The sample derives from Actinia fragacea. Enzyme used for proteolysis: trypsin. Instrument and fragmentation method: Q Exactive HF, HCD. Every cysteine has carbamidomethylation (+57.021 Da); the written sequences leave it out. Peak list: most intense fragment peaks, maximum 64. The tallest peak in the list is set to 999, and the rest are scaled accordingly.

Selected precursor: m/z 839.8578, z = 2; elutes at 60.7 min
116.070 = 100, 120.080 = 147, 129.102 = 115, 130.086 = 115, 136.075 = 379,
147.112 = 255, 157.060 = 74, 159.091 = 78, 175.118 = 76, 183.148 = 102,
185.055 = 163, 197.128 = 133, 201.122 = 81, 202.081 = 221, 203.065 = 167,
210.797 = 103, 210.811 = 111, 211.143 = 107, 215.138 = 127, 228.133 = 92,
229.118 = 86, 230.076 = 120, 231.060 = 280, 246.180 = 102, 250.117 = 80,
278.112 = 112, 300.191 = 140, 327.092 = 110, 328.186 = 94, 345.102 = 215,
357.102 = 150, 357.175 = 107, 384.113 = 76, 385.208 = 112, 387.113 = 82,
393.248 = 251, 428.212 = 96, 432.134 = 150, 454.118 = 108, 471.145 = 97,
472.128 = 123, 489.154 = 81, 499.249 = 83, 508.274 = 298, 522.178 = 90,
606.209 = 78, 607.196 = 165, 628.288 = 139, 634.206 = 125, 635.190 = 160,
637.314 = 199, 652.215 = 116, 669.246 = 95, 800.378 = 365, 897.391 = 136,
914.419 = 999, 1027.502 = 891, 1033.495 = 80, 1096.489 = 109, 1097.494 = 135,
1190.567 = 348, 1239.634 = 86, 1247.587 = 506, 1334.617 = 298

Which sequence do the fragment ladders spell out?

Precursor: m/z 839.8578; charge: 2+; neutral mass: 1677.701 Da.

Starting from water plus a proton (19.018), the y series reads from the C-terminus:
y1 147.112: +128.094 = K
y2 246.180: +99.068 = V
y3 393.248: +147.068 = F
y4 508.274: +115.026 = D
y5 637.314: +129.040 = E
y6 800.378: +163.064 = Y
y7 914.419: +114.041 = N
y8 1027.502: +113.083 = L/I
y9 1190.567: +163.065 = Y
y10 1247.587: +57.020 = G
y11 1334.617: +87.030 = S
From the last y ion up to MH+: 344.09 = a gap (residues unknown)

With a proton (1.007) as the starting point, the b ladder from the N-terminus reads:
b2 231.060: +230.053 = a gap consistent with D + D
b3 345.102: +114.042 = N
b4 432.134: +87.032 = S
b5 489.154: +57.020 = G
b6 652.215: +163.061 = Y

Combined: <230.053>NSGYLNYEDFVK. These steps give only the mass of each gap. L is written for L/I.

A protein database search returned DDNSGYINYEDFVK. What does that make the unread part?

DD weighs 230.054, for the gap of 230.053.
Its calculated mass is 1677.716 Da, and the precursor gives 1677.701.

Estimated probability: 99%
Assignments: y7 at 914.419, y8 at 1027.502, y10 at 1247.587, imm Y at 136.075, y6 at 800.378, y9 at 1190.567, y11 at 1334.617, y4 at 508.274, b2 at 231.060, y1 at 147.112, y3 at 393.248, int(NS) at 202.081, b3 at 345.102, y5 at 637.314, a2 at 203.065, b6-NH3 at 635.190, b4 at 432.134, imm F at 120.080, y7-NH3 at 897.391, b6-H2O at 634.206, b5-NH3 at 472.128, int(DN) at 230.076, b6 at 652.215, y1-H2O at 129.102, y1-NH3 at 130.086, int(NY) at 278.112, b3-H2O at 327.092, y2 at 246.180, b5-H2O at 471.145, int(IN) at 228.133, int(NYED) at 522.178, b5 at 489.154, int(NY-CO) at 250.117